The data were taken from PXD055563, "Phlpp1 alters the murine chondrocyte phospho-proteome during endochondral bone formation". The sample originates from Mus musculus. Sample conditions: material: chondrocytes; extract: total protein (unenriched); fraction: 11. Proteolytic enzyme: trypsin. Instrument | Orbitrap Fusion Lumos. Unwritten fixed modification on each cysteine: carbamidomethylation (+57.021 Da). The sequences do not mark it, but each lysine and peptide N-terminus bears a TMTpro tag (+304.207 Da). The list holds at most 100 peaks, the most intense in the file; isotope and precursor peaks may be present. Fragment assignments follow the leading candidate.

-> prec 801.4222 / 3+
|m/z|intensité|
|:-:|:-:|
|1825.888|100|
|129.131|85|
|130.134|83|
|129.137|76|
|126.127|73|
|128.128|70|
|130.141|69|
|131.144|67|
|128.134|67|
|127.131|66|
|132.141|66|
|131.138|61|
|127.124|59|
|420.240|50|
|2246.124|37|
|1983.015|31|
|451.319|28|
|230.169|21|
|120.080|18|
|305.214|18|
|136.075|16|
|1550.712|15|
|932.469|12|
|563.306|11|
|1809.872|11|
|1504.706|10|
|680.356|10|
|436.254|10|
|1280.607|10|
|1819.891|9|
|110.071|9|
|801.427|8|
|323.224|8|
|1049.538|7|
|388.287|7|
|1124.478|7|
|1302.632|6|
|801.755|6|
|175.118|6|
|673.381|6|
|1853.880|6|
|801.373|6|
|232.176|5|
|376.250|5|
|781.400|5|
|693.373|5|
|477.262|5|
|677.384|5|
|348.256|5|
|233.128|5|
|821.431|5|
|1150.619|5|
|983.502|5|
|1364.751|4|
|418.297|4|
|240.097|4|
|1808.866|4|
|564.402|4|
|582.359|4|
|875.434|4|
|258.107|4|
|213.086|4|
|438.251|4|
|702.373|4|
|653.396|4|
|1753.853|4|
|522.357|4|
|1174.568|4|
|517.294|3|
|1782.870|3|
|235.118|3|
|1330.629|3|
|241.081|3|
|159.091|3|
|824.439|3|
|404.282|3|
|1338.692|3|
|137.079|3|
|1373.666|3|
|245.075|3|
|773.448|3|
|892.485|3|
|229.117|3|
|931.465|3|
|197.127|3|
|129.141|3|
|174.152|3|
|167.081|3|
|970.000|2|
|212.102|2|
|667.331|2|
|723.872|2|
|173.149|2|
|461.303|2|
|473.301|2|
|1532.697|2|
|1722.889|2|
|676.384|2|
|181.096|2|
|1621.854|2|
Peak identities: none made
Putative IDs: unknown
Neutral mass: 2401.245 Da